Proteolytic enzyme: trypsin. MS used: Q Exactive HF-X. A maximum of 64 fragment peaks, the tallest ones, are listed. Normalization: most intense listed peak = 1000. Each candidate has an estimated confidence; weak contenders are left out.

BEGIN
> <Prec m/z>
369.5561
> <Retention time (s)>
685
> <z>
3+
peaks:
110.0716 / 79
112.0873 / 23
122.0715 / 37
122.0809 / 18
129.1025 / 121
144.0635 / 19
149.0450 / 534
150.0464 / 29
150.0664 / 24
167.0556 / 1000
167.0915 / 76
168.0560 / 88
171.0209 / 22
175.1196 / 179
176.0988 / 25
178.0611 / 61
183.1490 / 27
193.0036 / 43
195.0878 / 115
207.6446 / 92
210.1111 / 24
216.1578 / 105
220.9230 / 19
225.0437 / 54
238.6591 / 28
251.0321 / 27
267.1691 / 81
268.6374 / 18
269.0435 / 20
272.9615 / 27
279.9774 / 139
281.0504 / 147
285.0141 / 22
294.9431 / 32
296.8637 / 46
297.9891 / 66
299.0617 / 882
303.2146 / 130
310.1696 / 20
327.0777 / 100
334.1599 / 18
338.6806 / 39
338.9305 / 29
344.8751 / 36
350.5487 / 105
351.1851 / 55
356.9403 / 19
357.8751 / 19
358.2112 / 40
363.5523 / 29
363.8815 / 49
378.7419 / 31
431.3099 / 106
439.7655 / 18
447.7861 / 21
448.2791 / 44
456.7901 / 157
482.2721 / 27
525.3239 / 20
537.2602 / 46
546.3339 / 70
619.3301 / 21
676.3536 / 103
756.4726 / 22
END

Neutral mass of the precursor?
Computed: 1105.646 Da. Method: (m/z − 1.00728) × 3.

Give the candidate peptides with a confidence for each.
GHRPLDKKR
Match confidence: 99%

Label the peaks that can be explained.
175.1196 is y1 | 456.7901 is y7^2 | 303.2146 is y2 | 195.0878 is b2 | 431.3099 is y3 | 216.1578 is y3^2 | 350.5487 is y8^3 | 676.3536 is b6 | 207.6446 is y3-17^2 | 110.0716 is imm. H | 167.0915 is a2 | 546.3339 is y4 | 351.1851 is b3 | 363.8815 is prec-17^3 | 448.2791 is y7-17^2 | 338.6806 is b6^2 | 378.7419 is y6^2 | 363.5523 is prec-18^3 | 482.2721 is int. RPLD | 176.0988 is b3^2 | 112.0873 is imm. R-17 | 756.4726 is y6 | 447.7861 is y7-18^2 | 525.3239 is y8^2 | 334.1599 is b3-17